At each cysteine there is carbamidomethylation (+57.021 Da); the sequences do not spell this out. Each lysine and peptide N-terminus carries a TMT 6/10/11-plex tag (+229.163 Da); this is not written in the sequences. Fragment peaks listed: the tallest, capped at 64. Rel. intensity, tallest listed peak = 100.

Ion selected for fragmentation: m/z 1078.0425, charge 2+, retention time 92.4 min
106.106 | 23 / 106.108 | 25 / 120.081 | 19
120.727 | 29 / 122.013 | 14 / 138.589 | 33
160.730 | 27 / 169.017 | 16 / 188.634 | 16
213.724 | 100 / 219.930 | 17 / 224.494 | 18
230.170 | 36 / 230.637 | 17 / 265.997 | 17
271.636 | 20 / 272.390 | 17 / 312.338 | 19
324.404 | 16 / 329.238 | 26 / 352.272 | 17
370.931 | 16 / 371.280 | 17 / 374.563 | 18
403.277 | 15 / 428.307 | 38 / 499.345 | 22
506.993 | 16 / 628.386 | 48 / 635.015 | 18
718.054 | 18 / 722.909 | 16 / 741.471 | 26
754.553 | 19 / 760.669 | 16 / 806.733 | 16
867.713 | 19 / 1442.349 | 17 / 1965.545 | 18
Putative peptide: VVAELYDQGIFDQGDLSG (0.90)
Modifications: only the fixed ones; Formula: C93[13C]4H148N21[15N]O33; Monoisotopic mass: 2154.0684 Da; Share of listed intensity explained: 24%; Bonds covered: 5 of 17; From protein: Poly(U)-binding-splicing factor hfp (hfp, Q8T6B9); Position in protein: 620-637
Explained peaks: 120.08 -> imm. F; 230.17 -> tag ion; 329.24 -> b1+; 428.31 -> b2+; 499.35 -> b3+; 628.39 -> b4+; 741.47 -> b5+

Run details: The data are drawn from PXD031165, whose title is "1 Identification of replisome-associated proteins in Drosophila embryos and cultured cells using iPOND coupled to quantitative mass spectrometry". The sample analysed here came from Drosophila melanogaster. Protein cleavage by trypsin. Fragmentation technique: HCD.